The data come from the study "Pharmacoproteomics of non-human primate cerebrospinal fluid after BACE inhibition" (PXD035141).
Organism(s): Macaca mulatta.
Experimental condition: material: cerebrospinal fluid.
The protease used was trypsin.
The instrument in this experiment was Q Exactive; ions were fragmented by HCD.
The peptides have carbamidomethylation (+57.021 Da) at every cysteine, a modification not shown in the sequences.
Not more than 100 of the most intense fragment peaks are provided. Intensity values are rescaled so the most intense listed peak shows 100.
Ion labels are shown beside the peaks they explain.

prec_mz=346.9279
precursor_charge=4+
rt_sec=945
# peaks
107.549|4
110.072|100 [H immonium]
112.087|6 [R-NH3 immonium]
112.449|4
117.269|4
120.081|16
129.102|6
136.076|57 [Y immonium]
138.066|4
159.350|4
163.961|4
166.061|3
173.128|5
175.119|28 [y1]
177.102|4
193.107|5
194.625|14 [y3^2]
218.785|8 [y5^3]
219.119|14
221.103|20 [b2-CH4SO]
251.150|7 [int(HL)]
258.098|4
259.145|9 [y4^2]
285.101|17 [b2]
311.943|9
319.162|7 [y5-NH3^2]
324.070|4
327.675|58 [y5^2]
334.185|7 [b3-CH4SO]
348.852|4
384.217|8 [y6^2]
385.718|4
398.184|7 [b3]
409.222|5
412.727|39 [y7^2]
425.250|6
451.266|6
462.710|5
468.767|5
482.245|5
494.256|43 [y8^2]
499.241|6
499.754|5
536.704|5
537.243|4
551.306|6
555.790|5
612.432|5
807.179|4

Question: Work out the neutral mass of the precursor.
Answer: 1383.682 Da, i.e. (m/z − 1.00728) × 4.

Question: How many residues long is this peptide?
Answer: A total of 11 residues.

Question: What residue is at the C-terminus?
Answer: That is arginine (R).

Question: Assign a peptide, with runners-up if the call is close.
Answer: M(+15.99)HLYGLHEGRR
Confidence in the match: 99%